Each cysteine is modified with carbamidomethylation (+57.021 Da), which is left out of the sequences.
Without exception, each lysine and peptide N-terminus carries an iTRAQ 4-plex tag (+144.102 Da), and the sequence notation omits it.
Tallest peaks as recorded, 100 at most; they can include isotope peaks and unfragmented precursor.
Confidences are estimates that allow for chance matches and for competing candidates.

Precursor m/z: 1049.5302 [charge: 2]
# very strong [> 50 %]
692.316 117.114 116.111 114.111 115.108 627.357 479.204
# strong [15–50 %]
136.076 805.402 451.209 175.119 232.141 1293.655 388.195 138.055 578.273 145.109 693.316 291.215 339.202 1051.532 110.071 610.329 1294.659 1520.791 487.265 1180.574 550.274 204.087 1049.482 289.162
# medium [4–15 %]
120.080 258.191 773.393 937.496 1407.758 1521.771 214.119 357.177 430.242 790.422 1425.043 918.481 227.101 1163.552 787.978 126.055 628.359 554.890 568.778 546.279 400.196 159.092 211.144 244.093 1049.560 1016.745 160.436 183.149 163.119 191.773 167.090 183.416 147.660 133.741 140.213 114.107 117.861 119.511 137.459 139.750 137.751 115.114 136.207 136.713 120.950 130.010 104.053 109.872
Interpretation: SSCVNILENFYPLQGGR
ID confidence: 99%
Error: +1.1 ppm; Intensity explained: 72%; Observed mass: 2097.046 Da; Residues the ladder does not order: S2-C3, P12-Q14
Labelled peaks: 114.107 is reporter | 114.111 is reporter | 115.108 is reporter | 115.114 is reporter | 116.111 is reporter | 117.114 is reporter | 120.080 is F immonium | 136.076 is Y immonium | 145.109 is cleaved tag | 175.119 is y1 | 183.149 is PL-CO internal | 211.144 is PL internal | 214.119 is VN internal | 232.141 is b1 | 244.093 is EN internal | 289.162 is y3 | 339.202 is PLQ internal | 357.177 is LEN internal | 400.196 is y4-NH3 | 451.209 is a3 | 479.204 is b3 | 550.274 is a4 | 578.273 is b4 | 610.329 is y6-NH3 | 627.357 is y6 | 628.359 is y6 13C | 692.316 is b5 | 693.316 is b5 13C | 773.393 is y7-NH3 | 790.422 is y7 | 805.402 is b6 | 918.481 is b7 | 937.496 is y8 | 1051.532 is y9 | 1163.552 is y10-NH3 | 1180.574 is y10 | 1293.655 is y11 | 1294.659 is y11 13C | 1520.791 is y13

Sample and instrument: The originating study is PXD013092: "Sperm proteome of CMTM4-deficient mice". Sample origin: Mus musculus. The sample: material: sperm; itraq mix: Cmtm4 knockout and wild type. Protein digestion was performed with trypsin. Acquisition was done on Q Exactive.